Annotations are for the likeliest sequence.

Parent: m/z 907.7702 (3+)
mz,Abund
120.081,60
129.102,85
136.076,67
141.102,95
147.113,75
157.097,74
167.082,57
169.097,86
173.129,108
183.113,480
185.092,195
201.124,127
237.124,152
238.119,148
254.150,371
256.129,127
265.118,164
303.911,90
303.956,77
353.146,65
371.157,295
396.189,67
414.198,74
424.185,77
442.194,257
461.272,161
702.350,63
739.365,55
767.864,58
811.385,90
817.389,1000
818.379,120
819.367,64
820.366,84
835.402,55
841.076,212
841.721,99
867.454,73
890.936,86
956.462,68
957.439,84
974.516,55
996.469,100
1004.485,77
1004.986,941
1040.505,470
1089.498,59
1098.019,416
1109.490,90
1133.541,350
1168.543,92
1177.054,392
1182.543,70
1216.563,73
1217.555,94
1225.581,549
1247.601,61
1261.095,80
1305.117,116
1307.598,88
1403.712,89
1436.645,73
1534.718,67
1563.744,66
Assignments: 120.081 = imm(F), 129.102 = y1-H2O, 136.076 = imm(Y), 141.102 = int AP-CO, 147.113 = y1, 157.097 = int GV, 167.082 = int PS-H2O, 169.097 = int AP, 173.129 = a2, 183.113 = b2-H2O, 185.092 = int PS, 201.124 = b2, 238.119 = int SAP-H2O, 254.150 = b3-H2O, 256.129 = int SAP, 371.157 = int PSAD, 442.194 = int PSADA, 461.272 = y4, 702.350 = y12++, 739.365 = y6, 767.864 = y13++, 817.389 = y22+++, 867.454 = y7, 890.936 = y15++, 956.462 = y16++, 996.469 = y17-NH3++, 1004.986 = y17++, 1040.505 = y18++, 1089.498 = y19-NH3++, 1098.019 = y19++, 1168.543 = y21-NH3++, 1177.054 = y21++, 1216.563 = y22-H2O++, 1225.581 = y22++, 1247.601 = y10, 1261.095 = y23++, 1534.718 = y13
Match: ISAPSADAPMFVMGVNHEKYDNSLK
ID confidence: confident, 99%
PTMs: none | Calculated mass: 2720.2938 Da | Precursor error: -1.9 ppm | Intensity explained: 73% | Neutral mass: 2720.289 Da

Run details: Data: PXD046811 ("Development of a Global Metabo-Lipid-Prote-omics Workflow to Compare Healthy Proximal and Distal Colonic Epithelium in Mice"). The sample material stems from Mus musculus. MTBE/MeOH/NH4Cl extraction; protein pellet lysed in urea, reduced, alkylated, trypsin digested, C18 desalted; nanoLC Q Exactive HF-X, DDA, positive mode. Sample details: genotype: wild type; health: healthy. The protein sample was treated with trypsin for digestion. Acquired on Q Exactive HF-X with HCD.